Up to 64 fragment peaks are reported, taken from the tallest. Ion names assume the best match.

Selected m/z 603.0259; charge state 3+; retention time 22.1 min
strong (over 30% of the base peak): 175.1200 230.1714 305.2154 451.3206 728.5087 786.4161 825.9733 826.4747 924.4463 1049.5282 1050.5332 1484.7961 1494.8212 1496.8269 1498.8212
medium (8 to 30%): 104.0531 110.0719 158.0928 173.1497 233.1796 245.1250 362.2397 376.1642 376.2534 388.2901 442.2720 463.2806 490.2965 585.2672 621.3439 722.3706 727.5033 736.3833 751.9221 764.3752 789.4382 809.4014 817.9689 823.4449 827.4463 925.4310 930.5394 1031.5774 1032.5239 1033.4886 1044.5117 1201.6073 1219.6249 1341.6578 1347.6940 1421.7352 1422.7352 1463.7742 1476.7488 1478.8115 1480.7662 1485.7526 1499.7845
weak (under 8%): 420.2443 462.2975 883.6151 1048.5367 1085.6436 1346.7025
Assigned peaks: y1 +K(tmtpro) at 451.3206, y2 +K(tmtpro) at 883.6151, b1 +(tmtpro)-G at 362.2397, b2 +Q at 490.2965, b3 +M at 621.3439, b4 +T at 722.3706, b5 +S at 809.4014, b6 +D at 924.4463, a2 at 462.2975, immonium M at 104.0531, whole tag at 305.2154
Sequence: (tmtpro)-GQMTSDK(tmtpro)K(tmtpro), probability 0.90
Modifications: a TMTpro tag on the N-terminus, a TMTpro tag on K7 and a TMTpro tag on K8
Chemical formula: C59[13C]21H138N14[15N]6O23S
Precursor error: +3.7 ppm
Intensity explained: 16%
Bonds covered: 7 of 7
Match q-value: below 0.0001
Protein match: Potassium voltage-gated channel subfamily KQT member 5 (Kcnq5, Q9JK45)
Residues: 579-586
Species: Mus musculus

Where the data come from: The sample comes from Mus musculus. The sample: material: medial prefrontal cortex. The digesting enzyme was trypsin. Analysis was carried out on Orbitrap Fusion Lumos.